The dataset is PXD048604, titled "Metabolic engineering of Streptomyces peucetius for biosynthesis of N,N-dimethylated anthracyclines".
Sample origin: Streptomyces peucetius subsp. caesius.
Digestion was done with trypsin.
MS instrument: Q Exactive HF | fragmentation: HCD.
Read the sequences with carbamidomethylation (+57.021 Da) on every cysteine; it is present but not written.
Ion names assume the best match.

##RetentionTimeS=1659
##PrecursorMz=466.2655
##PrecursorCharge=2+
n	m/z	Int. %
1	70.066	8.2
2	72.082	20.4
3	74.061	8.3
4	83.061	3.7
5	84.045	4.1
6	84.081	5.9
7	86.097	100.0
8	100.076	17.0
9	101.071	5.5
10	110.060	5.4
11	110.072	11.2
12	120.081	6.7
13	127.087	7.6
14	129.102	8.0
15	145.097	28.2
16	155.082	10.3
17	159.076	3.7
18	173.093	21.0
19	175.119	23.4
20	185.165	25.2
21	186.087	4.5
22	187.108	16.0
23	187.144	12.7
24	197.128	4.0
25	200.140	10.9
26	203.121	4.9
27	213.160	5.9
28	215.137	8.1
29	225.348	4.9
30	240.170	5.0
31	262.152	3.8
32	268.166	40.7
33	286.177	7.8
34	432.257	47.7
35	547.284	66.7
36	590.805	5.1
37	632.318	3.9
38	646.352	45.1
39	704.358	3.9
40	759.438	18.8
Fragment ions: y1 (175.119), y4 (432.257), y5 (547.284), y6 (646.352), y7 (759.438), b2 (173.093), b3 (286.177), b2-H2O (155.082), b3-H2O (268.166), a2 (145.097), int GT (159.076), int LV-CO (185.165), int LV (213.160), imm(V) (72.082), imm(T) (74.061), imm(L/I) (86.097)
Likeliest peptide: ATLVDGTVR
Match confidence: 99%
Other candidates: none found
Formula: C39H70N12O14; Error: +3.2 ppm; Backbone bonds with an ion: 5 of 8; Precursor neutral mass: 930.516 Da